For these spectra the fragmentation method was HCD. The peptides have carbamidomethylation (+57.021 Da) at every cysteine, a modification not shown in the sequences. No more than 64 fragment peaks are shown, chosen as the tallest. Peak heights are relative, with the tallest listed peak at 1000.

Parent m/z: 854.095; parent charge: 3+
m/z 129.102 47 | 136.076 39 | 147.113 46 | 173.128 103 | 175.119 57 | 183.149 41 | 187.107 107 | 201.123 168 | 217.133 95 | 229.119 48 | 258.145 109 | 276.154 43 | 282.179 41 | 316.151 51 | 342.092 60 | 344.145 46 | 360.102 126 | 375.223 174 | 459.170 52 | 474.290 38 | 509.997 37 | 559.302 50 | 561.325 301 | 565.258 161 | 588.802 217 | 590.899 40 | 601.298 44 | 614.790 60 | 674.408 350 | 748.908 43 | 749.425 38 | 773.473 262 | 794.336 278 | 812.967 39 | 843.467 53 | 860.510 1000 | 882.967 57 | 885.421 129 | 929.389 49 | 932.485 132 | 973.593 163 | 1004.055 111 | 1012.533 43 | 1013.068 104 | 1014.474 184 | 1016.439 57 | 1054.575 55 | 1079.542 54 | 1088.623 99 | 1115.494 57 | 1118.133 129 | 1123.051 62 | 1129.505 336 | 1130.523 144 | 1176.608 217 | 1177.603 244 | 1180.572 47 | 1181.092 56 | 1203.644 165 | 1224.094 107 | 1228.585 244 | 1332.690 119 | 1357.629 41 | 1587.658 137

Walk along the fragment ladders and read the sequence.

Since the precursor at m/z 854.095 has charge 3+, its neutral mass is 2559.263 Da.

y ladder, read from the C-terminal end, beginning with water plus a proton (19.018):
y1 147.113: +128.095 = K
y2 276.154: +129.041 = E
y3 375.223: +99.069 = V
y4 474.290: +99.067 = V
y5 561.325: +87.035 = S
y6 674.408: +113.083 = L/I
y7 773.473: +99.065 = V
y8 860.510: +87.037 = S
y9 973.593: +113.083 = L/I
y10 1088.623: +115.030 = D
y11 1203.644: +115.021 = D
y12 1332.690: +129.046 = E
What is left from the last y ion to MH+: 1227.58 = residues not identified by this step

b ladder, starting at 1.007 for a proton, read from the N-terminus:
b2 201.123: +200.116 = maybe L/I + S, or T + V; order not shown
b3 316.151: +115.028 = D
b(n) 1014.474: +698.323 = residues not identified by this step
b(n) 1129.505: +115.031 = D
b(n) 1228.585: +99.080 = V
b(n) 1357.629: +129.044 = E

Together the steps give (200.116 Da)D(698.323 Da)DVEDDLSVLSVVEK, with each open stretch written as its mass. Read L as L or I.

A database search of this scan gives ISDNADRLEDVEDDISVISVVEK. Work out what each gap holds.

Gap 200.116 -> IS (200.116)
Gap 698.323 -> NADRLE (698.335)
Calculated mass 2559.255 Da; observed 2559.263 Da.

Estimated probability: 0.99
Peak labels:
- 129.102: y(1)-H2O
- 147.113: y(1)
- 173.128: a(2)
- 187.107: internal-SV
- 201.123: b(2)
- 229.119: internal-VE
- 258.145: y(2)-H2O
- 276.154: y(2)
- 316.151: b(3)
- 342.092: internal-EDD-H2O
- 344.145: internal-EDV
- 360.102: internal-EDD
- 375.223: y(3)
- 459.170: internal-DVED
- 474.290: y(4)
- 561.325: y(5)
- 565.258: b(10)^2
- 614.790: b(11)^2
- 674.408: y(6)
- 773.473: y(7)
- 794.336: b(14)^2
- 843.467: y(8)-NH3
- 860.510: y(8)
- 973.593: y(9)
- 1014.474: b(9)
- 1088.623: y(10)
- 1123.051: y(20)^2
- 1129.505: b(10)
- 1180.572: y(21)^2
- 1203.644: y(11)
- 1224.094: y(22)^2
- 1228.585: b(11)
- 1332.690: y(12)
- 1357.629: b(12)
- 1587.658: b(14)